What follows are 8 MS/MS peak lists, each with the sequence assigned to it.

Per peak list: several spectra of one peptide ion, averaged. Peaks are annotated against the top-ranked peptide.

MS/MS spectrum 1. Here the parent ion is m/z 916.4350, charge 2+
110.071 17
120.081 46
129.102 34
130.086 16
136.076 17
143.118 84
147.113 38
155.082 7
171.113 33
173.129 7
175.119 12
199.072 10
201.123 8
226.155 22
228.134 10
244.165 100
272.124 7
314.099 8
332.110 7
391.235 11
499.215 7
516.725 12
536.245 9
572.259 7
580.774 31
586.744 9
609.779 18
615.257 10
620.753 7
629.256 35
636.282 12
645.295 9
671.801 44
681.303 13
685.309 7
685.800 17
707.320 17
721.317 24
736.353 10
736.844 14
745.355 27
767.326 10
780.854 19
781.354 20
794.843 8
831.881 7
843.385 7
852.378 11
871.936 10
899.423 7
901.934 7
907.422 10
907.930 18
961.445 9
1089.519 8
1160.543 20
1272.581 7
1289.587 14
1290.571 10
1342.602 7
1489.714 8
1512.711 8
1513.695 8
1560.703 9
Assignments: [(147.113, "y1"), (244.165, "y2"), (391.235, "y3"), (1289.587, "y11"), (645.295, "y11(2+)"), (1489.714, "y13"), (745.355, "y13(2+)"), (171.113, "b2"), (228.134, "b3"), (129.102, "y1-H2O"), (130.086, "y1-NH3"), (226.155, "y2-H2O"), (1272.581, "y11-NH3"), (736.353, "y13-H2O(2+)"), (736.844, "y13-NH3(2+)"), (143.118, "a2"), (907.422, "precursor-H2O(2+)"), (907.930, "precursor-NH3(2+)"), (173.129, "internal-SL-CO"), (201.123, "internal-SL"), (272.124, "internal-VGD"), (120.081, "imm F"), (136.076, "imm Y"), (1290.571, "y11 13C")]
Best hit: AVGDSLEAQQYGIAFPK and a potassium ion in place of a proton (+37.956 Da), position not fixed by the fragments
Probability: 90%
Alternatives: -
Protein: Glutamine-binding periplasmic protein (glnH, P0AEQ3)

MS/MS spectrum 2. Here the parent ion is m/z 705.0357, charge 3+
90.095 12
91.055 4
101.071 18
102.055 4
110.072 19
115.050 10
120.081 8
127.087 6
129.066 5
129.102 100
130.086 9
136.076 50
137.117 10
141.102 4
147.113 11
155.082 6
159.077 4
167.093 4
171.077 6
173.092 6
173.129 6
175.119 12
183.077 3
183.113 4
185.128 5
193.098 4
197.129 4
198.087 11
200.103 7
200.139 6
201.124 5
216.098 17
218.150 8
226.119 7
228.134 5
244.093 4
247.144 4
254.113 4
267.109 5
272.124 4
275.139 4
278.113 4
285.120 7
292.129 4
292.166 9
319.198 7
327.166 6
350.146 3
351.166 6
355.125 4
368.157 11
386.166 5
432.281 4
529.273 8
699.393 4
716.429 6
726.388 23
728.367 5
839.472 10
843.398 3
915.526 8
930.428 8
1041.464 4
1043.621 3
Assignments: [(147.113, "y1"), (218.150, "y2"), (319.198, "y3"), (432.281, "y4"), (716.429, "y7"), (915.526, "y9"), (1043.621, "y10"), (292.166, "b2"), (129.102, "y1-H2O"), (130.086, "y1-NH3"), (200.139, "y2-H2O"), (201.124, "y2-NH3"), (275.139, "b2-NH3"), (244.093, "internal-N[Deamidated]GA"), (292.129, "internal-GAY"), (101.071, "imm Q"), (102.055, "imm E"), (136.076, "imm Y")]
Best hit: YKGSVEN[Deamidated]GAYKAQGVQLTAK
Probability: 90%
Alternatives: -
Explained intensity: 45% | Backbone bonds with an ion: 8 of 19 | Protein: Outer membrane protein A (ompA, P0A910)

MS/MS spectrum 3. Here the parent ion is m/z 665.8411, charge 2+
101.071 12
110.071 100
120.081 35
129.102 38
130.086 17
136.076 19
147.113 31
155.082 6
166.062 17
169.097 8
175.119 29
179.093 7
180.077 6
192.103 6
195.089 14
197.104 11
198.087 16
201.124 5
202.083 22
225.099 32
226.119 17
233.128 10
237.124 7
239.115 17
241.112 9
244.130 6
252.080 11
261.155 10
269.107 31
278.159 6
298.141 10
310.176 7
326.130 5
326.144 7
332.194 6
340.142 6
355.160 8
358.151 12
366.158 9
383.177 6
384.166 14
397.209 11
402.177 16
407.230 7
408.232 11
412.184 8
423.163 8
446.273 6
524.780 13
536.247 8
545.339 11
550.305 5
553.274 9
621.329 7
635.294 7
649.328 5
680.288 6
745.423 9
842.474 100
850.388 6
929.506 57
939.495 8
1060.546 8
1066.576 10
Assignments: [(175.119, "y1"), (446.273, "y4"), (545.339, "y5"), (745.423, "y7"), (842.474, "y8"), (929.506, "y9"), (1066.576, "y10"), (402.177, "b3"), (524.780, "y10-H2O(2+)"), (384.166, "b3-H2O"), (237.124, "a2"), (298.141, "internal-PAE"), (326.144, "internal-THS"), (397.209, "internal-PAEV"), (110.071, "imm H"), (136.076, "imm Y")]
Best hit: YTHSPAEVASLR
Probability: 99%
Alternatives: -
Explained intensity: 43% | Backbone bonds with an ion: 7 of 11 | Protein: Putative aminopeptidase SgcX (sgcX, P39366)

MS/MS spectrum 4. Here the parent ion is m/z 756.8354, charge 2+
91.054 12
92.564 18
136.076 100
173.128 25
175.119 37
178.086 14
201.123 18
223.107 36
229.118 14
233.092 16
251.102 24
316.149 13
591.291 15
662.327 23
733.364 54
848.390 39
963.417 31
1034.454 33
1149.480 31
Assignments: [(175.119, "y1"), (591.291, "y5"), (662.327, "y6"), (733.364, "y7"), (848.390, "y8"), (963.417, "y9"), (1034.454, "y10"), (1149.480, "y11"), (251.102, "b2"), (233.092, "b2-H2O"), (223.107, "a2"), (173.128, "internal-SL-CO"), (201.123, "internal-SL"), (229.118, "internal-LD"), (316.149, "internal-SLD"), (136.076, "imm Y")]
Best hit: YSLDADDAACAIER
Probability: 99%
Alternatives: -
Explained intensity: 92% | Backbone bonds with an ion: 9 of 13 | Protein: 3-isopropylmalate dehydrogenase (leuB, P30125)

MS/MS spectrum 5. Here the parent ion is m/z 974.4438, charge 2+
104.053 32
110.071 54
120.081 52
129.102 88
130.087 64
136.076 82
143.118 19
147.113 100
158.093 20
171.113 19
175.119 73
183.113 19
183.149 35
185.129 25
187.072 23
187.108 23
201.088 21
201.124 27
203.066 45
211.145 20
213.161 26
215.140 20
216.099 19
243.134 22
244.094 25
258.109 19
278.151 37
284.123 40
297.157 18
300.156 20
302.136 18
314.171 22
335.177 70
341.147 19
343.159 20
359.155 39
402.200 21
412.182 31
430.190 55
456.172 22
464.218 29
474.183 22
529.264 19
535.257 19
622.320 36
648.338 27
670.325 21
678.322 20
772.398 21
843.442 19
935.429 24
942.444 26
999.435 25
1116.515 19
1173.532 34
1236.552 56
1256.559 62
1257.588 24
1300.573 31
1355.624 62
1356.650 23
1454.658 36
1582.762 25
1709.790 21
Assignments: [(147.113, "y1"), (278.151, "y2"), (335.177, "y3"), (464.218, "y4"), (535.257, "y5"), (648.338, "y6"), (1116.515, "y10"), (1173.532, "y11"), (203.066, "b2"), (302.136, "b3"), (359.155, "b4"), (430.190, "b5"), (529.264, "b6"), (1300.573, "b13"), (129.102, "y1-H2O"), (130.087, "y1-NH3"), (1256.559, "y12-CH4SO"), (1355.624, "y13-CH4SO"), (1582.762, "y16-CH4SO"), (284.123, "b3-H2O"), (341.147, "b4-H2O"), (412.182, "b5-H2O"), (1236.552, "b13-CH4SO"), (402.200, "a5"), (942.444, "precursor-CH4SO(2+)"), (258.109, "internal-AEG"), (314.171, "internal-LAE"), (104.053, "imm M"), (136.076, "imm Y"), (1356.650, "y13-CH4SO 13C")]
Best hit: DSVGAVVM[Oxidation]GPYADLAEGMK with a sodium ion in place of a proton (+21.982 Da); the site is not settled
Probability: 99%
Alternatives: -
Protein: ATP synthase subunit alpha (atpA, P0ABB0)

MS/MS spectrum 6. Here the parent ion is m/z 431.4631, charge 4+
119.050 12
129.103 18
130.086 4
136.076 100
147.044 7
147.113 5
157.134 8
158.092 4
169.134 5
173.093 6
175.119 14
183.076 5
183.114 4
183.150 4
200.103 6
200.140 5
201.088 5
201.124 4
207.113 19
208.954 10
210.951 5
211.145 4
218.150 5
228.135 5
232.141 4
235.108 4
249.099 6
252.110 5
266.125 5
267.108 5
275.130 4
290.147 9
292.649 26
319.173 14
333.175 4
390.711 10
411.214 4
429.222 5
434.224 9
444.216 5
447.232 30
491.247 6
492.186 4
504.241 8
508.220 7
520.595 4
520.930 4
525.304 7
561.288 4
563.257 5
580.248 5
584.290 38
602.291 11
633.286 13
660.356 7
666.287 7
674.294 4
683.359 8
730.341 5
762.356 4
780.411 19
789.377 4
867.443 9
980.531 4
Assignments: [(175.119, "y1"), (232.141, "y2"), (319.173, "y3"), (447.232, "y4"), (584.290, "y5"), (292.649, "y5(2+)"), (683.359, "y6"), (780.411, "y7"), (390.711, "y7(2+)"), (867.443, "y8"), (434.224, "y8(2+)"), (980.531, "y9"), (411.214, "y11(3+)"), (520.595, "y14(3+)"), (235.108, "b2"), (158.092, "y1-NH3"), (429.222, "y4-H2O"), (333.175, "y6-H2O(2+)"), (207.113, "a2"), (183.114, "internal-LS-H2O"), (200.103, "internal-AQ"), (200.140, "internal-NL-CO"), (201.124, "internal-LS"), (228.135, "internal-NL"), (249.099, "internal-EH-H2O"), (252.110, "internal-HN"), (266.125, "internal-HQ"), (267.108, "internal-EH"), (136.076, "imm Y"), (520.930, "y14(3+) 13C")]
Best hit: YAQEHNLSPVHQSGR
Probability: 99%
Alternatives: -
Explained intensity: 63% | Backbone bonds with an ion: 12 of 14

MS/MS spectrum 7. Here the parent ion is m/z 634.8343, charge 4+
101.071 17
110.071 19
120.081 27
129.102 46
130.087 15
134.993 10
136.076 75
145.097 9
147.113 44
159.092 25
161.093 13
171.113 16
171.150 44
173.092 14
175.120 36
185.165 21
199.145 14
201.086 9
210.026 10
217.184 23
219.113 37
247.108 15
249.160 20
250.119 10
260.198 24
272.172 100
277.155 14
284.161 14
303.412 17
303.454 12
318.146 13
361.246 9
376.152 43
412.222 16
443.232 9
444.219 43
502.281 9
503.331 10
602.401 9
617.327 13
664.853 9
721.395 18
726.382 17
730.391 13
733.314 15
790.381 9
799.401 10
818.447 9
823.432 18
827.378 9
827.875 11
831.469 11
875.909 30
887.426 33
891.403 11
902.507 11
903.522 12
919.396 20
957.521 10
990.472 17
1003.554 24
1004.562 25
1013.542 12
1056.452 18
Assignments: [(175.120, "y1"), (503.331, "y4"), (602.401, "y5"), (831.469, "y7"), (902.507, "y8"), (1003.554, "y9"), (502.281, "y9(2+)"), (726.382, "y13(2+)"), (199.145, "b2"), (730.391, "b6"), (957.521, "b8"), (171.150, "a2"), (101.071, "imm Q"), (136.076, "imm Y"), (903.522, "y8 13C"), (1004.562, "y9 13C")]
Best hit: VVYRPDINQGN[Deamidated]YLTANDVSKIR
Probability: 85%
Alternatives: -
Explained intensity: 26% | Backbone bonds with an ion: 10 of 21 | Protein: Outer membrane protein assembly factor BamE (bamE, P0A937)

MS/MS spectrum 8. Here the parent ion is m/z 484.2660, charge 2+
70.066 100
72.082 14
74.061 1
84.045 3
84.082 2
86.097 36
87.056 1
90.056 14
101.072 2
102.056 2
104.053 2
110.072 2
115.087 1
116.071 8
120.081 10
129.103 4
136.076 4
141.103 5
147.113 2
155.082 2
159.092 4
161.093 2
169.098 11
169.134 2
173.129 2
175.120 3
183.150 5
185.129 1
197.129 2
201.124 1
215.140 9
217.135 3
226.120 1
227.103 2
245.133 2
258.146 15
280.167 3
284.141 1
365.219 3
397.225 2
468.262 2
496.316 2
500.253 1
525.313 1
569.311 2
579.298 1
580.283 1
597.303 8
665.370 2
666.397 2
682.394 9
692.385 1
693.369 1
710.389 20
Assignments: [(90.056, "y1"), (161.093, "y2"), (258.146, "y3"), (284.141, "b2"), (397.225, "b3"), (468.262, "b4"), (597.303, "b5"), (710.389, "b6"), (579.298, "b5-H2O"), (692.385, "b6-H2O"), (569.311, "a5"), (682.394, "a6"), (141.103, "internal-PA-CO"), (169.098, "internal-PA"), (185.129, "internal-LA"), (70.066, "imm P"), (84.045, "imm E-H2O"), (86.097, "imm L/I"), (102.056, "imm E"), (159.092, "imm W")]
Best hit: WPLAELPAA
Probability: 99%
Alternatives: -
Explained intensity: 70% | Backbone bonds with an ion: 7 of 8 | Protein: tRNA N6-adenosine threonylcarbamoyltransferase (tsaD, P05852)

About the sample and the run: Sample: Escherichia coli. The peptide ions were fragmented by HCD.